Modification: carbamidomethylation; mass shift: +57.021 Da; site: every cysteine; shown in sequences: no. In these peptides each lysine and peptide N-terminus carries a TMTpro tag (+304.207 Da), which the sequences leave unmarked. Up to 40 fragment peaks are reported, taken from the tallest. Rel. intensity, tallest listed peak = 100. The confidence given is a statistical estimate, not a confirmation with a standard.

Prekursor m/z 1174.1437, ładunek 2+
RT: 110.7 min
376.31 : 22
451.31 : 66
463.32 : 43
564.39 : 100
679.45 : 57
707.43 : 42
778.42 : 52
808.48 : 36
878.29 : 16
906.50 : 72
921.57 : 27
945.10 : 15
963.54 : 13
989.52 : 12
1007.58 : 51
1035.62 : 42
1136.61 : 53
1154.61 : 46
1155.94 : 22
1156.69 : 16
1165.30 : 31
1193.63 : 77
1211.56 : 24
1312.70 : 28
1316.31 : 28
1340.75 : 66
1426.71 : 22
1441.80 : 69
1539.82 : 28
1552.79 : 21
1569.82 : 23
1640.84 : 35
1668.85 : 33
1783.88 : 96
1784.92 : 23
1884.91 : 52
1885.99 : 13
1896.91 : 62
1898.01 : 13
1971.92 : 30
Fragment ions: b1 (376.31); y1 (451.31); b2 (463.32); y2 (564.39); y3 (679.45); b4 (707.43); b5 (778.42); y4 (808.48); b6 (906.50); y5 (921.57); b7-H2O (989.52); b7 (1007.58); y6 (1035.62); y7 (1136.61); b8 (1154.61); prec-H2O^2 (1165.30); y8 (1193.63); b9 (1211.56); b10 (1312.70); y9 (1340.75); b11 (1426.71); y10 (1441.80); b12 (1539.82); y11-NH3 (1552.79); y11 (1569.82); y12 (1640.84); b13 (1668.85); b14 (1783.88); b14 iso1 (1784.92); y14 (1884.91); y14 iso1 (1885.99); b15 (1896.91); b15 iso1 (1898.01); y15 (1971.92)
First choice: ASPFAQTFGTNLEDIK
Est. probability: 99%
PTMs: only the fixed ones
Calculated mass: 2346.2717 Da
Mass error: +0.5 ppm
Protein: Microtubule-associated protein 2 (Map2, P15146)
Protein positions: 223-238
Species: Rattus norvegicus
Precursor neutral mass: 2346.273 Da
Cleavage: one end was not made by the enzyme
Stretches of unproven order: P3-F4

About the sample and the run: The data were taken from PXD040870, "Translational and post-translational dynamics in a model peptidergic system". Sample organism: Rattus norvegicus. Conditions of this sample: strain: Sprague Dawley; material: supraoptic nucleus (neuronal cell bodies); group: treatments mixed within TMT plex: control and 48 h water deprivation; fraction: 12. The protease here was trypsin. Fragmentation by CID; spectra measured on Orbitrap Fusion Lumos. Fragment masses are of low resolution, good to about 0.5 m/z.